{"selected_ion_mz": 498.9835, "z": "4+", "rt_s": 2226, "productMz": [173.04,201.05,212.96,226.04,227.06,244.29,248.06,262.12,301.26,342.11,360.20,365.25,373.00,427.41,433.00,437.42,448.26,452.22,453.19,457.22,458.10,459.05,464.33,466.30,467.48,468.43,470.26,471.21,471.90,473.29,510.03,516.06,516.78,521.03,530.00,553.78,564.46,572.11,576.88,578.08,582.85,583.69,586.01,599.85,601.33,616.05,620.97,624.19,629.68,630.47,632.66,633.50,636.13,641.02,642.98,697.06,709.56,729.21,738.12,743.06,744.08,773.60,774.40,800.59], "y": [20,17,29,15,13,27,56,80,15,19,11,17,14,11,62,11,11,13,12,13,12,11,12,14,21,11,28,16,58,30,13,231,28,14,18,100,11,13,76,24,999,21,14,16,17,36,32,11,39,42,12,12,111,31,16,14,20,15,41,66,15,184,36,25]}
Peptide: SC(cam)SIAGHC(cam)YIDKIPEDK, confident
Modified residues: carbamidomethylation on C2 and carbamidomethylation on C8
Molecular formula: C84H133N23O29S2
Theoretical neutral mass: 1991.9081 Da
Precursor mass error: -1.6 ppm
Intensity explained: 61%
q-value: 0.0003
Protein: Phospholipid-transporting ATPase DRS2 (DRS2, P39524)
Residues: 574-590
Residues whose order the peaks leave open: C8-E15, D16-K17
Annotation: 582.85: y15^3; 516.06: y13^3; 773.60: y13^2; 636.13: y16^3; 553.78: y14^3; 262.12: y2; 248.06: b2; 738.12: y12^2; 641.02: y10^2; 709.56: y11^2

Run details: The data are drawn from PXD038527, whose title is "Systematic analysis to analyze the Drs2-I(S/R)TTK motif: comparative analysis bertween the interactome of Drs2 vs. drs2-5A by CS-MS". Organism(s): Saccharomyces cerevisiae. The study examines which proteins bind the ISTTK motif in the N-terminal tail of the yeast flippase Drs2. GFP pull-downs after in vivo DSSO crosslinking compare the interactome of Drs2-GFP with that of the drs2-5A-GFP mutant (ISTTK replaced by AAAAA). Cryogenic lysis, DSSO crosslinking, GFP-Trap pull-down with stringent urea washes, on-bead reduction, alkylation and trypsin digestion, desalting; nanoLC C18 reversed-phase on LTQ-Orbitrap Velos Pro, positive mode, DDA top-20 CID. Sample details: material: cells; treatment: DSSO crosslinking 2.5 mM; extract: GFP-Trap pull-down. Digestion of the proteins employed trypsin. Data were collected with CID fragmentation on LTQ Orbitrap Velos. Fragment tolerance: 0.5 m/z.